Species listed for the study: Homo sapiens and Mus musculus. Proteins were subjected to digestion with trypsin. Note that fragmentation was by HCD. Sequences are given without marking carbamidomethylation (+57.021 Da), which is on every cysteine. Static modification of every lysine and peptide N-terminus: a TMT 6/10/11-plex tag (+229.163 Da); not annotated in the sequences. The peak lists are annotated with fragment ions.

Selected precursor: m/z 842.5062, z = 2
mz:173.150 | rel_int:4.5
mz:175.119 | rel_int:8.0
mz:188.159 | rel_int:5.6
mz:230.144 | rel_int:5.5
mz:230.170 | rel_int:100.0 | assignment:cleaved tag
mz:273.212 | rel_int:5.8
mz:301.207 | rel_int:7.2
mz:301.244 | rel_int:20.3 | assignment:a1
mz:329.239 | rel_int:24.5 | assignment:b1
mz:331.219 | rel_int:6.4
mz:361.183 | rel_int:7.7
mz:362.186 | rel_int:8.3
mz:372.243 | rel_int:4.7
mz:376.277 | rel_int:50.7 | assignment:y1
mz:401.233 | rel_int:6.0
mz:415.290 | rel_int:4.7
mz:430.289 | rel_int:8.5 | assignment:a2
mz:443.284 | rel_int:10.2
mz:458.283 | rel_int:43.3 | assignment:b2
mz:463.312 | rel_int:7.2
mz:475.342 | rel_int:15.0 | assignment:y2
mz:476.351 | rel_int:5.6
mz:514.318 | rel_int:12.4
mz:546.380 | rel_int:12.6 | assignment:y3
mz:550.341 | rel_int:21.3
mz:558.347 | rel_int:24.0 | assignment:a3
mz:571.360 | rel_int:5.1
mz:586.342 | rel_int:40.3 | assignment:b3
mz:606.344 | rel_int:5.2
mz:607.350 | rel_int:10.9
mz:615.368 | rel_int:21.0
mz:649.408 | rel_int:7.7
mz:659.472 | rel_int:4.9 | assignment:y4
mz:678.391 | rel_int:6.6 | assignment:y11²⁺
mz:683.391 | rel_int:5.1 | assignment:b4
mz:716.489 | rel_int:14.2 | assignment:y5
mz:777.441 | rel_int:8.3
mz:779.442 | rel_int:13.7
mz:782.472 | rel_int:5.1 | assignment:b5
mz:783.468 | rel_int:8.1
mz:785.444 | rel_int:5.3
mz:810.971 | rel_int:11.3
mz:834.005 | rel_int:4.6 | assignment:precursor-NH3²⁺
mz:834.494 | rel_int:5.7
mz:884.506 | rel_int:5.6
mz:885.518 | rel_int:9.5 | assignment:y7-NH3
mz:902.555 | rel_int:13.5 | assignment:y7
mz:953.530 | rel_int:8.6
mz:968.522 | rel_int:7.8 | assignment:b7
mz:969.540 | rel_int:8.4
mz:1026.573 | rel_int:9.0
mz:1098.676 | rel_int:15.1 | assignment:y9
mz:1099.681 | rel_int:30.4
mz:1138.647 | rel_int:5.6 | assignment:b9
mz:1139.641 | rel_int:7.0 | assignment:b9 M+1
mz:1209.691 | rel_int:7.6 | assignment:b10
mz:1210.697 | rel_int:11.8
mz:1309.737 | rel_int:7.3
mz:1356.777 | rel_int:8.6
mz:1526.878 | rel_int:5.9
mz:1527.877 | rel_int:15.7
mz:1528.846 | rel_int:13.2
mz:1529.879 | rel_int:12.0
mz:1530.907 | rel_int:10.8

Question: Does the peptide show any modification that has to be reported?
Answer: No modifications to list.

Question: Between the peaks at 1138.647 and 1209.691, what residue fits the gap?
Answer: For a gap of 71.044, the match is alanine (A), with residue mass 71.037.

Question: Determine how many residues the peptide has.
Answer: Peptide length = 12 residues.

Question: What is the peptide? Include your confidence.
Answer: VEQPVGEGLAVK [99%]

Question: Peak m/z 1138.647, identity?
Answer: Peak at m/z 1138.647, assigned b9: the first 9 residues (VEQPVGEGL), charge 1+.

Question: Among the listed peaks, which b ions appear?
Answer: b1, b2, b3, b4, b5, b7, b9 and b10.

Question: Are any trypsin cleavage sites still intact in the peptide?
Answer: No missed sites.